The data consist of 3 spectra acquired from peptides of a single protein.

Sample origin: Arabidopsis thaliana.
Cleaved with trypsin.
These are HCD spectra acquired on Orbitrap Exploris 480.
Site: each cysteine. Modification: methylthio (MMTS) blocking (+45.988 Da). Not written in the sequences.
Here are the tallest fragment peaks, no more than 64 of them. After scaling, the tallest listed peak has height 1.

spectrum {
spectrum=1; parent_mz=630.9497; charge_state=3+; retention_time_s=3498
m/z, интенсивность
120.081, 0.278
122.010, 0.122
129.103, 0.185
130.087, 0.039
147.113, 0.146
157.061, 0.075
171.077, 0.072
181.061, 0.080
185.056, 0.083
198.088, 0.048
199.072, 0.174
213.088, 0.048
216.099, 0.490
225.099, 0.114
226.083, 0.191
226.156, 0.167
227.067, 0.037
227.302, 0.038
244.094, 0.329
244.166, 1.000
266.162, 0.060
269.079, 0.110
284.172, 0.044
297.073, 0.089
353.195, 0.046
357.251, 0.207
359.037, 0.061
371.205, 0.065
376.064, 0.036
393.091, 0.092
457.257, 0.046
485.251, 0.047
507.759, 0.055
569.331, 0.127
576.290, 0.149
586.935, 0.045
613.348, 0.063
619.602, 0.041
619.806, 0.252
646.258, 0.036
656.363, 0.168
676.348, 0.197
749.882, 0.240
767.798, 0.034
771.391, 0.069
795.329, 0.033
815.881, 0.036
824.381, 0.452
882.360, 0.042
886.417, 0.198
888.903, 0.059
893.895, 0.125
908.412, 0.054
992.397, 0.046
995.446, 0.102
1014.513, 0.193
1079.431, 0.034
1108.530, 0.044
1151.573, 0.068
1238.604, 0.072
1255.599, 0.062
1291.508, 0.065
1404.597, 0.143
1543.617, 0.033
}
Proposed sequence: NECFLSHKDDSPDLPK - 99%
Fragment assignments: 147.113 y1; 244.166 y2; 357.251 y3; 569.331 y5; 656.363 y6; 771.391 y7; 886.417 y8; 1014.513 y9; 507.759 y9++; 1151.573 y10; 576.290 y10++; 1238.604 y11; 619.806 y11++; 676.348 y12++; 749.882 y13++; 824.381 y14++; 888.903 y15++; 244.094 b2; 393.091 b3; 767.798 b13++; 129.103 y1-H2O; 130.087 y1-NH3; 226.156 y2-H2O; 226.083 b2-H2O; 227.067 b2-NH3; 376.064 b3-NH3; 216.099 a2; 213.088 internal PD; 225.099 internal SH; 266.162 internal HK; 269.079 internal CF-CO; 297.073 internal CF; 353.195 internal SHK; 485.251 internal FLSH; 120.081 imm F

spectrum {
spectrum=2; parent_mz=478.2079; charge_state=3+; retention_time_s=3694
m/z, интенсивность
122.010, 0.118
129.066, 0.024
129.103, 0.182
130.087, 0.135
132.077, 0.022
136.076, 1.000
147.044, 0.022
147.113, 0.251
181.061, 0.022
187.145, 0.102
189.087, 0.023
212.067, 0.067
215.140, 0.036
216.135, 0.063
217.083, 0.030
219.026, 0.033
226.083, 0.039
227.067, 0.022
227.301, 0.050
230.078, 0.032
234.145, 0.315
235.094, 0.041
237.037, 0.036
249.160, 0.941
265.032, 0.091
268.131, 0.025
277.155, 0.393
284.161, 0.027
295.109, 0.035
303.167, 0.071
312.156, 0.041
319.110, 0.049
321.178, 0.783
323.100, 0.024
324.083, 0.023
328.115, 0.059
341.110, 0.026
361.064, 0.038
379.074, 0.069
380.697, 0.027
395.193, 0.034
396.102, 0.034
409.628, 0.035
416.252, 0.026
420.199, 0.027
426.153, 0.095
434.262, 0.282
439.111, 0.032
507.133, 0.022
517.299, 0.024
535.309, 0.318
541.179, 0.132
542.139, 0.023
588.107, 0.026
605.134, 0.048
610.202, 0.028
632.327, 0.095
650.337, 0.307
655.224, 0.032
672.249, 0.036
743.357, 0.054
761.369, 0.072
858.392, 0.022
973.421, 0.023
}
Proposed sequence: YICDNQDTISSK - 99%
Fragment assignments: 147.113 y1; 234.145 y2; 321.178 y3; 434.262 y4; 535.309 y5; 650.337 y6; 277.155 b2; 426.153 b3; 541.179 b4; 655.224 b5; 129.103 y1-H2O; 130.087 y1-NH3; 216.135 y2-H2O; 303.167 y3-H2O; 416.252 y4-H2O; 517.299 y5-H2O; 632.327 y6-H2O; 761.369 y7-NH3; 380.697 y7-H2O++; 249.160 a2; 187.145 internal TI-CO; 189.087 internal DT-CO; 215.140 internal TI; 217.083 internal DT; 230.078 internal DN; 237.037 internal CD-CO; 265.032 internal CD; 379.074 internal CDN; 507.133 internal CDNQ; 136.076 imm Y

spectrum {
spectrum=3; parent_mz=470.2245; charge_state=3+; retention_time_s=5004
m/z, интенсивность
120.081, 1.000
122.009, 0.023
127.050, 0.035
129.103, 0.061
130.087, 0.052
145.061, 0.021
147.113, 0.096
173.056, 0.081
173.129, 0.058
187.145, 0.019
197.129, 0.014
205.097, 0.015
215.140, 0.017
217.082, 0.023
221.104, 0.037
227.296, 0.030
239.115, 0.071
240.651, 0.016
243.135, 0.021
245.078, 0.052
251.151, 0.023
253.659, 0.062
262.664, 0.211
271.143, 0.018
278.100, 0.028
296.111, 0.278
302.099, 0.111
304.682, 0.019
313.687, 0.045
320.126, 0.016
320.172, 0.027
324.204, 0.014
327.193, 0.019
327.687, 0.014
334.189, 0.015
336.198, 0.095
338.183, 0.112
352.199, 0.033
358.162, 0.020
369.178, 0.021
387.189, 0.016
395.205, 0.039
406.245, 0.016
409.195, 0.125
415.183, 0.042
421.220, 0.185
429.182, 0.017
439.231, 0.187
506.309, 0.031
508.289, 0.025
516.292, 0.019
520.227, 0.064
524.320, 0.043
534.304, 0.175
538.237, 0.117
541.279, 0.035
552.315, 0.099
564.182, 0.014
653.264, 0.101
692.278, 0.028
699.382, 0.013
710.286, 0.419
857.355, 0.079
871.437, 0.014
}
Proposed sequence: SLHTLFGDELCK - 99%
Fragment assignments: 147.113 y1; 296.111 y2; 409.195 y3; 538.237 y4; 653.264 y5; 710.286 y6; 857.355 y7; 429.182 y7++; 338.183 b3; 439.231 b4; 552.315 b5; 699.382 b6; 871.437 b8; 129.103 y1-H2O; 130.087 y1-NH3; 278.100 y2-H2O; 520.227 y4-H2O; 692.278 y6-H2O; 320.172 b3-H2O; 421.220 b4-H2O; 534.304 b5-H2O; 173.129 a2; 524.320 a5; 145.061 internal GD-CO; 173.056 internal GD; 187.145 internal TL-CO; 197.129 internal TL-H2O; 205.097 internal FG; 215.140 internal TL; 217.082 internal DE-CO; 221.104 internal HT-H2O; 239.115 internal HT; 243.135 internal EL; 245.078 internal DE; 251.151 internal LH; 302.099 internal GDE; 320.126 internal FGD; 334.189 internal LHT-H2O; 352.199 internal LHT; 358.162 internal DEL; 415.183 internal GDEL; 120.081 imm F

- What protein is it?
  Albumin (ALB, P02769, Bos taurus).

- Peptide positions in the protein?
  SLHTLFGDELCK (89-100), NECFLSHKDDSPDLPK (123-138), YICDNQDTISSK (286-297).

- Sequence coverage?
  Coverage = 40/607 residues = 7%.